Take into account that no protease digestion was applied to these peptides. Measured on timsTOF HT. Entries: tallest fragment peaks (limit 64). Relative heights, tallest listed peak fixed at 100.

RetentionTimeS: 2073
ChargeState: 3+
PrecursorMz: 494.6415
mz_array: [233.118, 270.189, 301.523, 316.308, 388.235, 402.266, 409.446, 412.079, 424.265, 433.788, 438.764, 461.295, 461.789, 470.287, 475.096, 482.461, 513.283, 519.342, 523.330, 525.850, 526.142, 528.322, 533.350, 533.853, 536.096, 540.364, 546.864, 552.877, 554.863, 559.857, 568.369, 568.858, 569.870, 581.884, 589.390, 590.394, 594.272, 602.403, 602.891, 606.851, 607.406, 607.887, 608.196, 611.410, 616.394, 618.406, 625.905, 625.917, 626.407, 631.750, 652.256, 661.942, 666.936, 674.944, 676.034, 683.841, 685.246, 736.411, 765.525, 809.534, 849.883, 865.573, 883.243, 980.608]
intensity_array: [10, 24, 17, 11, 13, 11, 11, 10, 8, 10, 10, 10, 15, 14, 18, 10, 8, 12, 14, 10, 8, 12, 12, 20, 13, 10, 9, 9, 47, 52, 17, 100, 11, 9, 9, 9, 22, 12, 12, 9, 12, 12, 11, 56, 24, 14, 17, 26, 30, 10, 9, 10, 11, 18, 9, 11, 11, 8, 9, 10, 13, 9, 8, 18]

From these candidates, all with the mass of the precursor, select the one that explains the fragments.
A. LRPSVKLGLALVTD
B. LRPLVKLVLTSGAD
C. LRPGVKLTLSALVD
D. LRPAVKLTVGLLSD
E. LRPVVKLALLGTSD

Answer: C
Matching b and y ions: 2 for A, 2 for B, 7 for C, 2 for D and 2 for E.

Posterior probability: 99%
Fragment ions:
* 270.19 = b2
* 424.27 = b4
* 523.33 = b5
* 533.35 = b10++
* 559.86 = b11-H2O++
* 568.86 = b11++
* 616.39 = b12-H2O++
* 674.94 = b13++
* 865.57 = b8